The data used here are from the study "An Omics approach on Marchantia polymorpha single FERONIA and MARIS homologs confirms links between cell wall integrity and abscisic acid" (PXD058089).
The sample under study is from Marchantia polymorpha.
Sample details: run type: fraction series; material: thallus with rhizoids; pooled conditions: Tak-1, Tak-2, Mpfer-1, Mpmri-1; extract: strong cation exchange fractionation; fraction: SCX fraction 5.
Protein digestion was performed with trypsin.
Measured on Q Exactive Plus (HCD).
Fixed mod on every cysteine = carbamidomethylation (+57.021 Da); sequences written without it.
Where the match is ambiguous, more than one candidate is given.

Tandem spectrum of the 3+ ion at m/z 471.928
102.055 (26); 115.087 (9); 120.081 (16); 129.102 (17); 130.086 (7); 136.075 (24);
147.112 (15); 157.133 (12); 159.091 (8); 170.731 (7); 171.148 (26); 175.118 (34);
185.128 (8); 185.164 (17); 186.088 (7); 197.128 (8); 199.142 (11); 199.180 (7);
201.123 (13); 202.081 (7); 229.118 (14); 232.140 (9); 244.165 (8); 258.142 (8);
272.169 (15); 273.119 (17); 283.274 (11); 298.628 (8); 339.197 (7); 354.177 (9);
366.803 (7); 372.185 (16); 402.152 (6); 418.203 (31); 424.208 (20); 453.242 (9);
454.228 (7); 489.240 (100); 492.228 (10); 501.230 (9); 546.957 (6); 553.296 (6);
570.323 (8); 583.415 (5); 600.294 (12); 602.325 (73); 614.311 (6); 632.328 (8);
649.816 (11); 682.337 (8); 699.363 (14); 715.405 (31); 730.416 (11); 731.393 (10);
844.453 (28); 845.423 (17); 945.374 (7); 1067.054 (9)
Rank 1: VVNSAVEILANER (confidence 99%)
Explained intensity: 59%
Peak annotations:
y4+	489.240
y5+	602.325
y1+	175.118
y3+	418.203
y6+	715.405
y7+	844.453
a2+	171.148
imm. E	102.055
int(NSA)	273.119
int(VNSA)	372.185
int(VE)	229.118
b7+	699.363
int(VE-CO)	201.123
int(LA-CO)	157.133
b2+	199.142
b5-H2O+	453.242
b6+	570.323
int(LA)	185.128
b7-NH3+	682.337
int(SAV)	258.142
int(NS)	202.081
b5-NH3+	454.228
int(AN)	186.088
b6-NH3+	553.296